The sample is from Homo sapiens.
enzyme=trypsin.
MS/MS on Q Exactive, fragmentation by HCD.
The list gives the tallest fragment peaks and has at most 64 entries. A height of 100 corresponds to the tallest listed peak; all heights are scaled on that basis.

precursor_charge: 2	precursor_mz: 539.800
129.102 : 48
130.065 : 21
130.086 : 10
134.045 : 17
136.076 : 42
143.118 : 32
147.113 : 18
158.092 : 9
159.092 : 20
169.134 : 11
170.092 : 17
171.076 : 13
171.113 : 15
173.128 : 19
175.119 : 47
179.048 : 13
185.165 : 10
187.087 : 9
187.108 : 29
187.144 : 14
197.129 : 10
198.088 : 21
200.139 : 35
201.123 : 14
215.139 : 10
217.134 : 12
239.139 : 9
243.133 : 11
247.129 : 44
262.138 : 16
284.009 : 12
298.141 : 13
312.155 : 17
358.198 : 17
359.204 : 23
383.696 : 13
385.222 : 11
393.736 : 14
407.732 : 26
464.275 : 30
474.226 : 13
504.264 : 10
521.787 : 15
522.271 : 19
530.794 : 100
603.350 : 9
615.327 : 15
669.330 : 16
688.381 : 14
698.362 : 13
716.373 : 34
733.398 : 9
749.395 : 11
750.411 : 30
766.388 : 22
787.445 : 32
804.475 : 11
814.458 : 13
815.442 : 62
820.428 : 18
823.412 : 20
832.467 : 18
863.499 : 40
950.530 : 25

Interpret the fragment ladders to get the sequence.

The precursor has m/z 539.800 and charge 2+, which gives a neutral mass of 1077.585 Da.

y ladder as read from the C-terminus, with water plus a proton (19.018) as the base:
y1 134.045: +115.027 = D
y2 247.129: +113.084 = L/I
y ion 603.350: +356.221 = residues not identified by this step
y ion 750.411: +147.061 = F
y ion 863.499: +113.088 = L/I
y ion 950.530: +87.031 = S
Last y ion to MH+: 128.06 = Q

Reading the b ions from the N-terminus, with a proton (1.007) as the start:
b ion 733.398: +732.391 = residues not identified by this step
b ion 832.467: +99.069 = V
MH+ less water exceeds the last b ion by 228.12, corresponding to maybe D + L/I, or E + V; order not shown

b 733.398 plus y 603.350 differs from the neutral mass plus two protons by 257.15 = maybe E + K, or R + T; order not shown

These singly charged ions give only part of the sequence: QSLF(257.15 Da)VLD. Any L could be I.

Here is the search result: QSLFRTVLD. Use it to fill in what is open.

RT accounts for the 257.15 gap (calc. 257.149).
Calculated mass 1077.582 Da; observed 1077.585 Da.

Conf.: 0.99
Peaks accounted for:
134.045,y1
198.088,b2-H2O
247.129,y2
312.155,b3-NH3
358.198,b6-H2O++
407.732,b7-H2O++
464.275,b8-H2O++
530.794,p-H2O++
603.350,y5
615.327,b5-NH3
716.373,b6-NH3
733.398,b6
750.411,y6
804.475,a7
814.458,b7-H2O
815.442,b7-NH3
832.467,b7
863.499,y7
950.530,y8